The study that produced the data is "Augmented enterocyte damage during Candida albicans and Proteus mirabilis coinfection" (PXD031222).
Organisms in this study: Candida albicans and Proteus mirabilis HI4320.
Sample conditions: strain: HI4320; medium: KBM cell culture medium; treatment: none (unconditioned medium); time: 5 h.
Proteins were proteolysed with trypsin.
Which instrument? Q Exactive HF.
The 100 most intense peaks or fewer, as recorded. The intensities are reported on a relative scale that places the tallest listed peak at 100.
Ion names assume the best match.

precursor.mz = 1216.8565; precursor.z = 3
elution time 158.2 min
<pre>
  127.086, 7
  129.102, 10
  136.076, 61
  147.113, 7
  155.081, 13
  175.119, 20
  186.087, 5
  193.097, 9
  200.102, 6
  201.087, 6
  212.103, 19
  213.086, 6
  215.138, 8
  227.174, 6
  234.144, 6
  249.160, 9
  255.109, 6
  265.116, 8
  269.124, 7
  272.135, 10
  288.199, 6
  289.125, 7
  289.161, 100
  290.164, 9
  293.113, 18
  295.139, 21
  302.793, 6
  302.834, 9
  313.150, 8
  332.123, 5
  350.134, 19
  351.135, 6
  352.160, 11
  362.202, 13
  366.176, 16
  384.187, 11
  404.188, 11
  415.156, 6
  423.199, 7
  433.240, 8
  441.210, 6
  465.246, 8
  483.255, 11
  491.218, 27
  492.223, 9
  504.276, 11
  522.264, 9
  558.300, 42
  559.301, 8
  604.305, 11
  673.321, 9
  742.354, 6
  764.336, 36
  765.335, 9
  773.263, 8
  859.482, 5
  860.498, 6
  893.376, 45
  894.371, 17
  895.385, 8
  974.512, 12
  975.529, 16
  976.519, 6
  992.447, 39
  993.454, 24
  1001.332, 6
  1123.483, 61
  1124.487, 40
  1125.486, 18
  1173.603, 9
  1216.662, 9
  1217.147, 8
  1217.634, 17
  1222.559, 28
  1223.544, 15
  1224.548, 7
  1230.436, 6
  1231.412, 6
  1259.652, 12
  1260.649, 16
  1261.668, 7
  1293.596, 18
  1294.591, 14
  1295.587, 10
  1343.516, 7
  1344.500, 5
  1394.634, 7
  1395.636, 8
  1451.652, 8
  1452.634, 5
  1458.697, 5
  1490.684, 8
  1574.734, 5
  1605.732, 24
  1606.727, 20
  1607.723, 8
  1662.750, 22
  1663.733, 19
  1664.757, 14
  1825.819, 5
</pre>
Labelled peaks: 175.119 -> y1 +R, 289.161 -> y2 +N, 404.188 -> y3 +D, 491.218 -> y4 +S, 604.305 -> y5 +L, 764.336 -> y6 +C[Carbamidomethyl], 893.376 -> y7 +E, 992.447 -> y8 +V, 1123.483 -> y9 +M, 1222.559 -> y10 +V, 1293.596 -> y11 +A, 1394.634 -> y12 +T, 1451.652 -> y13 +G, 1605.732 -> y15 +PG, 1662.750 -> y16 +G, 1825.819 -> y17 +Y, 186.087 -> b3 +GAG, 415.156 -> b5 +ND, 773.263 -> b8 +END, 272.135 -> y2-NH3, 1490.684 -> y14-H2O, 1001.332 -> b10-NH3, 1230.436 -> b12-H2O, 1231.412 -> b12-NH3, 1343.516 -> b13-H2O, 1344.500 -> b13-NH3, 127.086 -> GP-CO internal, 155.081 -> GP internal, 212.103 -> GPG internal, 215.138 -> TI internal, 227.174 -> II internal, 265.116 -> YE-CO internal, 269.124 -> GPGG internal, 293.113 -> YE internal, 313.150 -> PGGT internal, 332.123 -> YEG-H2O internal, 350.134 -> YEG internal, 384.187 -> PGGTA internal, 483.255 -> PGGTAV internal, 136.076 -> imm. Y, 290.164 -> y2 13C, 351.135 -> YEG internal 13C, 492.223 -> y4 13C, 765.335 -> y6 13C, 993.454 -> y8 13C, 1124.487 -> y9 13C, 1125.486 -> y9 13C2, 1294.591 -> y11 13C, 1295.587 -> y11 13C2, 1395.636 -> y12 13C, 1606.727 -> y15 13C, 1607.723 -> y15 13C2
Candidate: GAGNDENDNMETIIYEGYGPGGTAVMVEC[Carbamidomethyl]LSDNR
Confidence in the match: almost certain, 99%
Monoisotopic mass: 3647.5450 Da; Matched intensity: 65%; Backbone bonds with an ion: 19 of 33; Neutral mass: 3647.548 Da; Stretches of unproven order: G1-G3, N4-D5, E6-D8, N9-G17, P20-G21
Probably co-isolated: YRELLIADGIDPTDLLEAAGASK, 2+, precursor 1216.14. Ions: 147.113 -> y1, 234.144 -> y2, 362.202 -> y4, 433.240 -> y5, 504.276 -> y6, 859.482 -> y9, 974.512 -> y10